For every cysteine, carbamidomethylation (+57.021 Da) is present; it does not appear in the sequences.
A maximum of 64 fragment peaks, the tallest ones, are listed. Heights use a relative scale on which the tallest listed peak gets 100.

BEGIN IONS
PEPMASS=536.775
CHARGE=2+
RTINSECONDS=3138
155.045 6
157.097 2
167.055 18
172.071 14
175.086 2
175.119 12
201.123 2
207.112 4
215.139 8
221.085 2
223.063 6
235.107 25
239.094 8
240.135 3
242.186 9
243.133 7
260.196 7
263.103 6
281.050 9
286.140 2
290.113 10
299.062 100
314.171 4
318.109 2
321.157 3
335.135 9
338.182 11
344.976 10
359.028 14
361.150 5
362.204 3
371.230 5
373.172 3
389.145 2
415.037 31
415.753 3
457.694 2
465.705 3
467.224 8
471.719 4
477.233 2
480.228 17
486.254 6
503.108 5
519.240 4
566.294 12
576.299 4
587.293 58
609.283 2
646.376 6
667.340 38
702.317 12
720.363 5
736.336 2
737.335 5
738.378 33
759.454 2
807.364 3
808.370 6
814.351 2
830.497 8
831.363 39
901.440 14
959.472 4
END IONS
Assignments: y4 587.293, y6 831.363, y7^2+ 480.228, y1 175.119, y5 702.317, b2 242.186, b4 486.254, b3 371.230, y7 959.472, y7-NH3^2+ 471.719, internal-KED 373.172, y6-NH3 814.351
Sequence: LKEDPWER
Reliability: firm, 98%
Intensity explained: 26% | Backbone bonds with an ion: 5 of 7 | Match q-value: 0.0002 | Observed mass: 1071.535 Da | Peptide ends: one end was not made by the enzyme | Residues the ladder does not order: P5-E7

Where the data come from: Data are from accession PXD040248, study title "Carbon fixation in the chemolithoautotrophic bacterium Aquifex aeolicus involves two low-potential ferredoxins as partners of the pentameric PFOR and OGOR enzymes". This sample is of Aquifex aeolicus origin. The sample: strain: VF5; material: cells; medium: SME mineral medium with thiosulfate under H2/CO2; time: late exponential phase; extract: total protein extract (5% SDS), S-Trap digestion. Protease used: trypsin. MS instrument: Q Exactive | fragmentation: HCD.